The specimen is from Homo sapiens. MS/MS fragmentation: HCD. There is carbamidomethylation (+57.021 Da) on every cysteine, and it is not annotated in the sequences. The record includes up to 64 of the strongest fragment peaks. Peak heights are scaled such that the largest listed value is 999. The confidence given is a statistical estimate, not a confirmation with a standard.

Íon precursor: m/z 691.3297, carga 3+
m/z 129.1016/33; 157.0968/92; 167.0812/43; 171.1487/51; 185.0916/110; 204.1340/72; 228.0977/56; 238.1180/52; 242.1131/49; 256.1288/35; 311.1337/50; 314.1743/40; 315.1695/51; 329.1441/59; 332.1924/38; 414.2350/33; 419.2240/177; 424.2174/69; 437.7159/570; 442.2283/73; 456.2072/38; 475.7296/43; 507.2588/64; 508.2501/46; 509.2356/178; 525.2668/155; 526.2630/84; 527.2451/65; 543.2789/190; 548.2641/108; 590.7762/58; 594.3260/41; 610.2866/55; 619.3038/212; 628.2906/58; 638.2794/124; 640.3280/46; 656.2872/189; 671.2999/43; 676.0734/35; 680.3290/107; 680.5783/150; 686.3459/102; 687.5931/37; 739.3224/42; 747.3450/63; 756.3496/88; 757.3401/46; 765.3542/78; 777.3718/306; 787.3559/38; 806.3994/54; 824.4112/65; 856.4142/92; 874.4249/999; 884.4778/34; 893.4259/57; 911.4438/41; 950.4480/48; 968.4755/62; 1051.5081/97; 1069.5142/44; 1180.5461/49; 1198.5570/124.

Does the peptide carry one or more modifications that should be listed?
Modifications to report: none.

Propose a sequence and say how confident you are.
1) SPGSITPPSSGTEPSAAESQGK (fairly high, 95%)

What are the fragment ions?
{"y1-H2O": 129.1016, "a2": 157.0968, "b2-H2O": 167.0812, "b2": 185.0916, "y2": 204.1340, "int. PSA-H2O": 238.1180, "b3": 242.1131, "int. PSA": 256.1288, "b4-H2O": 311.1337, "y3-NH3": 315.1695, "b4": 329.1441, "y3": 332.1924, "a5": 414.2350, "y4": 419.2240, "b5-H2O": 424.2174, "y9++": 437.7159, "b5": 442.2283, "int. PSAAE": 456.2072, "b6-H2O": 525.2668, "int. PPSSGT": 527.2451, "b6": 543.2789, "y5": 548.2641, "y6": 619.3038, "b7": 640.3280, "y16-H2O++": 756.3496, "y16++": 765.3542, "y8": 777.3718, "b9-H2O": 806.3994, "b9": 824.4112, "y9-H2O": 856.4142, "y9": 874.4249, "b10-H2O": 893.4259, "b10": 911.4438, "b11-H2O": 950.4480, "b12-H2O": 1051.5081, "b12": 1069.5142, "b13-H2O": 1180.5461, "b13": 1198.5570}

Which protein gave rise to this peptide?
Reticulon-1 (RTN1, Q16799), residues 327 to 348.

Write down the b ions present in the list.
b2, b3, b4, b5, b6, b7, b9, b10, b12 and b13.